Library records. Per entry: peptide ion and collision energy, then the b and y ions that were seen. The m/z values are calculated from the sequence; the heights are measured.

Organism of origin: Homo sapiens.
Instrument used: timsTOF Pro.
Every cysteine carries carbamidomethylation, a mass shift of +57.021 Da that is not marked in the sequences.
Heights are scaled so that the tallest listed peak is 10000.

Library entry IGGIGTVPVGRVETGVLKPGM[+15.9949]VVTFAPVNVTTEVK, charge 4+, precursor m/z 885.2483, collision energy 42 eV
- {228.134, 6250} [b3]
- {246.181, 5269} [y2]
- {398.240, 8569} [b5]
- {445.253, 5806} [y8²⁺]
- {476.271, 5269} [y4]
- {493.779, 5000} [y9²⁺]
- {499.287, 2590} [b6]
- {577.319, 3394} [y5]
- {598.356, 5181} [b7]
- {602.832, 10000} [y11²⁺]
- {790.430, 3035} [y7]
- {794.477, 5088} [b9]
- {889.499, 1964} [y8]
- {902.979, 2500} [y17²⁺]
- {986.552, 3840} [y9]
- {1057.589, 5894} [y10]
- {1067.606, 5356} [b22²⁺]
- {1204.657, 4375} [y11]
- {1305.705, 2233} [y12]
- {1470.815, 4465} [y28²⁺]

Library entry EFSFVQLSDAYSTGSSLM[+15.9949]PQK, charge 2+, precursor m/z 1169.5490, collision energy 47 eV
- {275.171, 2622} [y2]
- {277.118, 1644} [b2]
- {364.150, 3379} [b3]
- {372.224, 10000} [y3]
- {511.219, 2888} [b4]
- {519.260, 933} [y4]
- {610.287, 4399} [b5]
- {632.344, 2178} [y5]
- {719.376, 3955} [y6]
- {738.346, 4133} [b6]
- {806.408, 933} [y7]
- {851.430, 3911} [b7]
- {863.429, 3333} [y8]
- {938.462, 1689} [b8]
- {964.477, 2979} [y9]
- {1051.509, 3201} [y10]
- {1053.489, 2222} [b9]
- {1124.526, 1245} [b10]
- {1214.572, 3201} [y11]
- {1285.609, 1200} [y12]
- {1287.589, 2534} [b11]
- {1400.636, 1466} [y13]
- {1487.668, 1777} [y14]
- {1600.752, 2045} [y15]

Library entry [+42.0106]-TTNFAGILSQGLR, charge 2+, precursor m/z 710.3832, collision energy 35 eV
- {245.113, 3213} [b2]
- {345.224, 3213} [y3]
- {359.156, 6582} [b3]
- {473.283, 2695} [y4]
- {506.225, 5493} [b4]
- {560.315, 6631} [y5]
- {577.262, 1348} [b5]
- {634.283, 4714} [b6]
- {673.399, 8965} [y6]
- {747.367, 1865} [b7]
- {786.483, 4612} [y7]
- {843.505, 9897} [y8]
- {860.451, 2695} [b8]
- {914.542, 10000} [y9]
- {1061.610, 6323} [y10]
- {1175.653, 1399} [y11]
- {1276.701, 2020} [y12]

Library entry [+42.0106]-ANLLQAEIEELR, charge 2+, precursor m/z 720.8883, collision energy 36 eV
- {288.203, 4421} [y2]
- {417.246, 1685} [y3]
- {546.288, 10000} [y4]
- {659.372, 2842} [y5]
- {895.488, 2527} [b8]
- {987.511, 1649} [y8]
- {1024.531, 1509} [b9]
- {1153.573, 1017} [b10]
- {1266.658, 737} [b11]